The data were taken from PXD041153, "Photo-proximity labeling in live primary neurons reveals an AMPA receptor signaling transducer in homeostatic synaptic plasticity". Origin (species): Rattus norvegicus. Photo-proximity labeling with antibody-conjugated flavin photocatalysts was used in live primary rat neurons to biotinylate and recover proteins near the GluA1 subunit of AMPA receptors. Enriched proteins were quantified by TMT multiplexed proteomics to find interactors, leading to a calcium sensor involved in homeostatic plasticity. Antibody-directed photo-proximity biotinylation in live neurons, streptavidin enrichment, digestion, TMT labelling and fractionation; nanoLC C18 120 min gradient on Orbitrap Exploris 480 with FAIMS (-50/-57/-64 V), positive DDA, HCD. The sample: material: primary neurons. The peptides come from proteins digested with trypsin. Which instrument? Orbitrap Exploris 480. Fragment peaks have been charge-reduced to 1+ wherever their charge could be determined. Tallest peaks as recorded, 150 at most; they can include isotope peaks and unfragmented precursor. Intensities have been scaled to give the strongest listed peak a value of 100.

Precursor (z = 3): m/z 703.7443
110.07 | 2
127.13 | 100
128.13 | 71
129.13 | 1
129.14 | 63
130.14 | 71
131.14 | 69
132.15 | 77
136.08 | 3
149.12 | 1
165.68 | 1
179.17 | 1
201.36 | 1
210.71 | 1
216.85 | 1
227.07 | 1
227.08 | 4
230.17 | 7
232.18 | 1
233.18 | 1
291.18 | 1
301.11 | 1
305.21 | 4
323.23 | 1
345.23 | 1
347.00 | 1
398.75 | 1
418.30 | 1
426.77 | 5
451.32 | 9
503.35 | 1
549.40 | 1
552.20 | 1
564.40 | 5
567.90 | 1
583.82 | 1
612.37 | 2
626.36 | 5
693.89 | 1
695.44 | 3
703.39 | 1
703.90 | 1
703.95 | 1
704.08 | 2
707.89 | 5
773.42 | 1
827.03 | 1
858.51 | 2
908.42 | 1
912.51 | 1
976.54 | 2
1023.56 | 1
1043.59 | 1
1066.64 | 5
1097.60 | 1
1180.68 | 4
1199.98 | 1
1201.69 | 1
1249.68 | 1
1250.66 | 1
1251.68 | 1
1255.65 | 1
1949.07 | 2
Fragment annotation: [(451.32, "y1 +K[TMTpro]"), (564.40, "y2 +I"), (695.44, "y3 +M"), (858.51, "y4 +Y"), (1043.59, "y6 +NA"), (426.77, "b2^2 +[TMTpro]-K[TMTpro]D"), (1066.64, "b4 +VD"), (1180.68, "b5 +N"), (626.36, "b6^2 +A"), (707.89, "b7^2 +Y"), (773.42, "b8^2 +M"), (912.51, "y5-NH3"), (301.11, "int(DNA)"), (136.08, "immonium Y"), (305.21, "tag ion"), (127.13, "tag reporter"), (128.13, "tag reporter"), (129.13, "tag reporter"), (129.14, "tag reporter"), (130.14, "tag reporter"), (131.14, "tag reporter"), (132.15, "tag reporter")]
Plausible peptides:
  [TMTpro]-K[TMTpro]DVDNAYMIK[TMTpro], probability 99%
Mass error: -0.5 ppm; Explained intensity: 91%; Stretches of unproven order: K1-D2, V3-D4